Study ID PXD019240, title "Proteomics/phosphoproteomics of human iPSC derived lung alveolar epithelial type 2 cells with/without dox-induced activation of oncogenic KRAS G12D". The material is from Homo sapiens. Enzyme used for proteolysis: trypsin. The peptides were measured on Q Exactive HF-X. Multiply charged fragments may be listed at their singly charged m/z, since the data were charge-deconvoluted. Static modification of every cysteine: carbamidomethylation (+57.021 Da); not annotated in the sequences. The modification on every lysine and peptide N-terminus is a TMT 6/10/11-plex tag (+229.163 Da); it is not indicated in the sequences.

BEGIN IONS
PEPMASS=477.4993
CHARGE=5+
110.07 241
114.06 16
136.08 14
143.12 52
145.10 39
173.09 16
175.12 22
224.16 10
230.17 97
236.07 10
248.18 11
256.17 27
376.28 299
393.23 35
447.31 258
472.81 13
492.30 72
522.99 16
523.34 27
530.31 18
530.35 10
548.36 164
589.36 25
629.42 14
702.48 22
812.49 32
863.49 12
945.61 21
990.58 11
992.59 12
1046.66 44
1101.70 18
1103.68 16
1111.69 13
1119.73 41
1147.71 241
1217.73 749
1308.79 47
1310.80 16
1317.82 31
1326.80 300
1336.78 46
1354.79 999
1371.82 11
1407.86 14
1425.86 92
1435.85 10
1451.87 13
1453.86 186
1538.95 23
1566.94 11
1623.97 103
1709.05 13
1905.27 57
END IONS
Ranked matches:
1) YVPVKGDHVIGIVTAK (prob. 99%)
Bond coverage: 12 of 15 | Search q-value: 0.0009 | Protein's organism: Homo sapiens | Neutral mass: 2382.460 Da | Order not shown by the fragments: V4-K5, G6-D7, I12-V13
Marked peaks:
- imm. H, 110.07
- imm. Y, 136.08
- TA-CO internal, 145.10
- TA internal, 173.09
- y2++, 224.16
- tag ion, 230.17
- y1, 376.28
- b1, 393.23
- y2, 447.31
- b2, 492.30
- b10+++, 522.99
- b5++, 523.34
- KGD internal, 530.31
- y3-H2O, 530.35
- y3, 548.36
- b3, 589.36
- y4-H2O, 629.42
- b11++, 812.49
- PVKGDH internal, 863.49
- b7, 1217.73
- a8, 1326.80
- b8-H2O, 1336.78
- b8, 1354.79
- a9, 1425.86
- b9-H2O, 1435.85
- b9, 1453.86
- a10, 1538.95
- b10, 1566.94
- b11, 1623.97